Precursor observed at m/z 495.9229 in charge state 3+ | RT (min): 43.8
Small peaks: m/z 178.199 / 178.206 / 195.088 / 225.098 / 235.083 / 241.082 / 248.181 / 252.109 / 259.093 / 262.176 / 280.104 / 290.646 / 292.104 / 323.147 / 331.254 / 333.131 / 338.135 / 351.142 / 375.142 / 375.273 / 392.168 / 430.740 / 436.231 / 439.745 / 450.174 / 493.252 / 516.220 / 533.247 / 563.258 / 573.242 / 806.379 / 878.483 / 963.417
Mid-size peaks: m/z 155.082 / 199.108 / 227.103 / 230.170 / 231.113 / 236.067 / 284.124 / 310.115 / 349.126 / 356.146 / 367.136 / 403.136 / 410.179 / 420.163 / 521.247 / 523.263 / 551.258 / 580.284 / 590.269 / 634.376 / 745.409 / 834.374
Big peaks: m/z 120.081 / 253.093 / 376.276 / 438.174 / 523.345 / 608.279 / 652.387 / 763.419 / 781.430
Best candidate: DHGGALGPEEFK[TMT6plex] - high, 99%
Mods: a TMT 6/10/11-plex tag on K12 | Formula: C63[13C]4H101N16[15N]O21 | Error: +0.4 ppm | Protein match: Alpha-actinin-4 (Actn4, P57780) | Position in protein: 781-792 | Taxon: Mus musculus | Neutral mass: 1484.747 Da | Order not fixed by the main ion series: D1-H2
Ions assigned:
| m/z | ion |
|---|---|
| 376.276 | y1 |
| 523.345 | y2 |
| 608.279 | b7 |
| 652.387 | y3 |
| 438.174 | b5 |
| 253.093 | b2 |
| 763.419 | y4-H2O |
| 120.081 | imm. F |
| 781.430 | y4 |
| 367.136 | b4 |
| 551.258 | b6 |
| 230.170 | cleaved tag |
| 227.103 | PE internal |
| 410.179 | a5 |
| 634.376 | y3-H2O |
| 580.284 | a7 |
| 523.263 | a6 |
| 590.269 | b7-H2O |
| 199.108 | PE-CO internal |
| 310.115 | b3 |
| 834.374 | b9 |
| 155.082 | GP internal |
| 284.124 | GPE internal |
| 420.163 | b5-H2O |
| 356.146 | PEE internal |
| 349.126 | b4-H2O |
| 225.098 | a2 |
| 430.740 | y5-H2O²⁺ |
| 323.147 | HGGA internal |
| 533.247 | b6-H2O |
| 262.176 | y2²⁺ |
| 806.379 | a9 |
| 195.088 | HG internal |
| 963.417 | b10 |
| 292.104 | b3-H2O |
| 259.093 | EE internal |
| 338.135 | PEE-H2O internal |
| 241.082 | EE-H2O internal |
| 235.083 | b2-H2O |
| 439.745 | y5²⁺ |
| 878.483 | y5 |
| 252.109 | HGG internal |

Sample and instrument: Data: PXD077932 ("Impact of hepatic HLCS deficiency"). Taxonomy: Mus musculus. Sample details: run type: fraction series; material: liver; genotype: Hlcs floxed; time: 24 h fasted; tmt mix: eGFP-injected control and iCre-injected Hlcs liver knockout; fraction: 5. enzyme=trypsin. Instrument: Orbitrap Fusion Lumos, HCD.